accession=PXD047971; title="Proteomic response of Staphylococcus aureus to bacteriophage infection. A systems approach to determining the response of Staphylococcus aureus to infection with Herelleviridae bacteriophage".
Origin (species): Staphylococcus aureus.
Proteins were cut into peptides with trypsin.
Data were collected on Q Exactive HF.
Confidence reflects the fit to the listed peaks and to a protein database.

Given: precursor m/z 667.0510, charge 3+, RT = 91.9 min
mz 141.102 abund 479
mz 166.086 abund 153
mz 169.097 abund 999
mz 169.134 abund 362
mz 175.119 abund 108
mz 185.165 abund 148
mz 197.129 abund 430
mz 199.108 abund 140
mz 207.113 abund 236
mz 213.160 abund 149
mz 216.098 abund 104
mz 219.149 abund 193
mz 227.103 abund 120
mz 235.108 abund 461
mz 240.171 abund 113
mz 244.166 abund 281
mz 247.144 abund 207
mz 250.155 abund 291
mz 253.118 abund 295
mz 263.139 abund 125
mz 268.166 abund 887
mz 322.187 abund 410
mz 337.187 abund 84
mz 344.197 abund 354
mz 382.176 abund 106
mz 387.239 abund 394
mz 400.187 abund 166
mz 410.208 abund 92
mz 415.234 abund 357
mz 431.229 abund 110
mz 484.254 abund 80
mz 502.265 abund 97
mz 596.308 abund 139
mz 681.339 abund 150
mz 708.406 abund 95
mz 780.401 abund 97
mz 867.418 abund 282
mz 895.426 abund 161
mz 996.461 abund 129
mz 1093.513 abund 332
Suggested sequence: ITALHTALVNGGVFVYVPK
Match probability: 0.60
Other contenders: other [0.40]
Peak annotations: y2 244.17, b7 708.41, b2-H2O 197.13, b3-H2O 268.17